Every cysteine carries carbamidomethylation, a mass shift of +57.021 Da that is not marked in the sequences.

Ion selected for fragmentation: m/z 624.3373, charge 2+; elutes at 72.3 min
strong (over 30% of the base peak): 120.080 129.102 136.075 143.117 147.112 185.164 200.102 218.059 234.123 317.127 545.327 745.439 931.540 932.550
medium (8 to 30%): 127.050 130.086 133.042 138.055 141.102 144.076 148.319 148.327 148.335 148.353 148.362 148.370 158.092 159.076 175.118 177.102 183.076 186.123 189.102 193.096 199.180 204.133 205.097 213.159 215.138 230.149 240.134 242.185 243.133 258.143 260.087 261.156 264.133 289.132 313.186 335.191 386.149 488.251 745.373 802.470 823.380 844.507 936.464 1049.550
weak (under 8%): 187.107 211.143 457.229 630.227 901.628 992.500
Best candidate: CGVSVSIPISTK
Certainty: 99%
Modified residues: only the fixed ones
Elemental formula: C53H94N14O18S
Monoisotopic mass: 1246.6591 Da
Mass error: +0.7 ppm
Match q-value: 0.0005
Precursor neutral mass: 1246.660 Da
Stretches of unproven order: C1-G2, S6-I7, P8-I9, S10-T11
Annotated peaks:
  147.112 y1
  335.191 y3
  545.327 y5
  745.439 y7
  844.507 y8
  931.540 y9
  218.059 b2
  317.127 b3
  129.102 y1-H2O
  130.086 y1-NH3
  230.149 y2-H2O
  386.149 b4-H2O
  133.042 a1
  289.132 a3
  932.550 y9 iso1

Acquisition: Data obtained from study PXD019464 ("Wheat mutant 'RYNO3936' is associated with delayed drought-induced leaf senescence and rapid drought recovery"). Sample source (organism): Triticum aestivum. Wheat mutant RYNO3936 and its wild-type parent Tugela DN were subjected to water deficit stress and re-watering. Leaf proteomes were compared over time (day 0, 7, 14, 21) by iTRAQ LC-MS. Experimental condition: material: leaf. For digestion, trypsin was used. The spectra were recorded on Orbitrap Fusion.